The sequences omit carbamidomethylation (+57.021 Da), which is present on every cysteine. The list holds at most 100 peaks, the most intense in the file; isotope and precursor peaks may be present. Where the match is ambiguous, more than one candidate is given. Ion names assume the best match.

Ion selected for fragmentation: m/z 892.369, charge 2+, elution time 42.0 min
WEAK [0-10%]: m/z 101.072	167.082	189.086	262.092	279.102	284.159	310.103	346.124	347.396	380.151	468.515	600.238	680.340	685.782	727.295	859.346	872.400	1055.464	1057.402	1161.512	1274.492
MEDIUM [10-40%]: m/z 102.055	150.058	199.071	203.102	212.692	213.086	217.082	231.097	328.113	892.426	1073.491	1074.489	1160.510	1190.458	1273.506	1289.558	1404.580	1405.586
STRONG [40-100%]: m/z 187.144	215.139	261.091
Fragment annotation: y1 at 150.058 | y2 at 279.102 | y3 at 380.151 | b2 at 215.139 | b9 at 872.400 | b11 at 1073.491 | b12 at 1160.510 | b13 at 1289.558 | b14 at 1404.580 | y2-H2O at 261.091 | b3-H2O at 284.159 | b7-H2O at 680.340 | b11-H2O at 1055.464 | a2 at 187.144 | int ST at 189.086 | int SE-H2O at 199.071 | int TE-CO at 203.102 | int TE-H2O at 213.086 | int SE at 217.082 | int TE at 231.097 | int EDT-H2O at 328.113 | int EDT at 346.124 | imm(E) at 102.055 | y2-H2O isotope at 262.092 | b11 isotope at 1074.489 | b12 isotope at 1161.512 | b14 isotope at 1405.586
Best match: TLSTASHSSSNSEDTEM (very high, 99%)
Modifications: none; Calculated mass: 1782.7214 Da; Matched intensity: 81%; Backbone bonds with an ion: 8 of 16; From protein: Na(+)/H(+) exchange regulatory cofactor NHE-RF3 (Pdzk1, Q9JIL4); Location: 503-519; Measured neutral mass: 1782.723 Da; Residues whose order the peaks leave open: T1-L2, S3-S9, S10-N11

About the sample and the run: Source organism: Mus musculus. Sample conditions: genotype: wild type; material: kidney; extract: integral membrane fraction (carbonate-extracted); time: adult. Proteolysis was carried out with trypsin.